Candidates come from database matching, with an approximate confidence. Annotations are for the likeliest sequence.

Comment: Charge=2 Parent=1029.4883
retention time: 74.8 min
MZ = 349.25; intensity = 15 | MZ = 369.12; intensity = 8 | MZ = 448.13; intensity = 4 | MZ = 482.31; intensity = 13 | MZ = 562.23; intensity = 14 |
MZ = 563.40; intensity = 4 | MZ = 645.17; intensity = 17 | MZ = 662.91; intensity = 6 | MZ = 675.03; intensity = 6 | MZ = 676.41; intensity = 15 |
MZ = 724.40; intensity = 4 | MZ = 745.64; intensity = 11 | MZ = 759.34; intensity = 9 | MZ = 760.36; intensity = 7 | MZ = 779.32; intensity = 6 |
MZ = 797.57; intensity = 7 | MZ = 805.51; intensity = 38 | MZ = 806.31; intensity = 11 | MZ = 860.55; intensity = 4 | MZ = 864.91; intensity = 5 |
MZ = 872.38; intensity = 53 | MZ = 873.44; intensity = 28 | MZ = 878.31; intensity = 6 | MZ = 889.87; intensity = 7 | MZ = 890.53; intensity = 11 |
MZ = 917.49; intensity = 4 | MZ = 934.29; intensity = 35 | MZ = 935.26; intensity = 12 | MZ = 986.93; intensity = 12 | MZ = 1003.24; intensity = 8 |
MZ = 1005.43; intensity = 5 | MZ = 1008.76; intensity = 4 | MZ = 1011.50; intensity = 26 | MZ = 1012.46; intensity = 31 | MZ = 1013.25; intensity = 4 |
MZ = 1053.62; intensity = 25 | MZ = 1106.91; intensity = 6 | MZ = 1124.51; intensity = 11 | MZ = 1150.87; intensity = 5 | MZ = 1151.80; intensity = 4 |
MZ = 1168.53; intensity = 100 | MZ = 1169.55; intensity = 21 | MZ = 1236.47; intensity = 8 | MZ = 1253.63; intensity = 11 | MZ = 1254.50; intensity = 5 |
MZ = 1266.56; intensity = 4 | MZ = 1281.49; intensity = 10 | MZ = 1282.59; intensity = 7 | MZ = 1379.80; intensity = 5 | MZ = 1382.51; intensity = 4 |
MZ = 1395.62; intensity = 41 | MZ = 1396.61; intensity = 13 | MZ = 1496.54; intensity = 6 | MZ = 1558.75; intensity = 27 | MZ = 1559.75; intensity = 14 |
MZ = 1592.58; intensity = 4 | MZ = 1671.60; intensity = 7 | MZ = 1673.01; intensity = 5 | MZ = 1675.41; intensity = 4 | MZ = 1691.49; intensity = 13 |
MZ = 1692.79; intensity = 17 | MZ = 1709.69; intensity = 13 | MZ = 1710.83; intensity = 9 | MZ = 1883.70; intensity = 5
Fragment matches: y9 = 1053.62 | y10 = 1168.53 | y11 = 1281.49 | y12 = 1395.62 | y13 = 1558.75 | b7 = 890.53 | b8 = 1005.43 | b3-H2O = 369.12 | b4-H2O = 482.31 | b5-H2O = 645.17 | b6-H2O = 759.34 | b7-H2O = 872.38 | y10 13C = 1169.55 | y11 13C = 1282.59 | y12 13C = 1396.61 | y13 13C = 1559.75
Proposed sequence: EQEIYNIDLEENNVSSR(+6.02)
Chance of being right: 90%
Mods: a heavy SILAC label on R17
Elemental formula: C79[13C]6H134N24O35
Theoretical neutral mass: 2056.9645 Da
Cleavages seen: 5 of 16
From protein: Dicarboxylic amino acid permease (DIP5, P53388)
Protein positions: 40-56
Organism: Saccharomyces cerevisiae
Precursor neutral mass: 2056.962 Da
Order taken from the database: E1-I4, L9-R17

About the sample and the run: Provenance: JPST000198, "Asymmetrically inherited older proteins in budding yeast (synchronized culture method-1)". Source species: Saccharomyces cerevisiae. Sample details: material: daughter cells; treatment: alpha-factor synchronization; time: one cell cycle after G1 release; fraction: fraction 1. Proteolysis was carried out with trypsin. Mass spectrometer: LTQ Orbitrap. Expect fragment mass errors of up to 0.5 m/z.